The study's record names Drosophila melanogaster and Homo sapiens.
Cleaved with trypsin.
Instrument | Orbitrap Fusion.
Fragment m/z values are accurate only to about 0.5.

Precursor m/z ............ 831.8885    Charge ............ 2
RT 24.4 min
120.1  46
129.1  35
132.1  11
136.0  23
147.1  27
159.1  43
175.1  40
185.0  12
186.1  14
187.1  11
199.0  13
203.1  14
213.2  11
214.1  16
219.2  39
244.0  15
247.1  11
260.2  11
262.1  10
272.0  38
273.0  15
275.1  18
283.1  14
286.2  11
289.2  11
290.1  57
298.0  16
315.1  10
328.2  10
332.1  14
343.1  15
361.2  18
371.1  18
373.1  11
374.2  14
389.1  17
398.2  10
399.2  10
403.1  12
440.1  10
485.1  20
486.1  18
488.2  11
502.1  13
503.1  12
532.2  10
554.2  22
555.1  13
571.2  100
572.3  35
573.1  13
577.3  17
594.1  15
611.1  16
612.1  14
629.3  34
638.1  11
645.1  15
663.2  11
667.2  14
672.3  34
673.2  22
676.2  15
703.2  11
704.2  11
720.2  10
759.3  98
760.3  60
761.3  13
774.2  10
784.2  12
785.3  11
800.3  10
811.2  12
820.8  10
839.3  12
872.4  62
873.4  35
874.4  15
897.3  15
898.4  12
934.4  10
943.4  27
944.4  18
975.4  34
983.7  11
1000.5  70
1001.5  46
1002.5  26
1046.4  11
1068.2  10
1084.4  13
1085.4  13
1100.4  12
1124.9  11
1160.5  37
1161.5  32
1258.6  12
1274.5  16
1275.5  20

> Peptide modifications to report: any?
Yep: carbamidomethylation on C2 and carbamidomethylation on C5.

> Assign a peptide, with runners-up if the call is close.
EC[+57.0215]VNC[+57.0215]GAISTPLWR 99%

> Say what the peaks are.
[(175.1, "y1 +R"), (361.2, "y2 +W"), (571.2, "y4 +PL"), (672.3, "y5 +T"), (759.3, "y6 +S"), (872.4, "y7 +I"), (943.4, "y8 +A"), (1000.5, "y9 +G"), (1160.5, "y10 +C[+57.0215]"), (1274.5, "y11 +N"), (290.1, "b2 +EC[+57.0215]"), (389.1, "b3 +V"), (503.1, "b4 +N"), (663.2, "b5 +C[+57.0215]"), (720.2, "b6 +G"), (343.1, "y2-H2O"), (272.0, "b2-H2O"), (371.1, "b3-H2O"), (485.1, "b4-H2O"), (645.1, "b5-H2O"), (703.2, "b6-NH3"), (774.2, "b7-NH3"), (262.1, "a2"), (159.1, "imm W"), (572.3, "y4 iso1"), (760.3, "y6 iso1"), (873.4, "y7 iso1"), (944.4, "y8 iso1"), (1001.5, "y9 iso1"), (1161.5, "y10 iso1")]

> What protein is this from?
GATA-binding factor A (pnr, P52168, Drosophila melanogaster), residues 168 to 181; the same sequence is also encoded elsewhere (other genes: 2).

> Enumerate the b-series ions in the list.
b2, b3, b4, b5 and b6.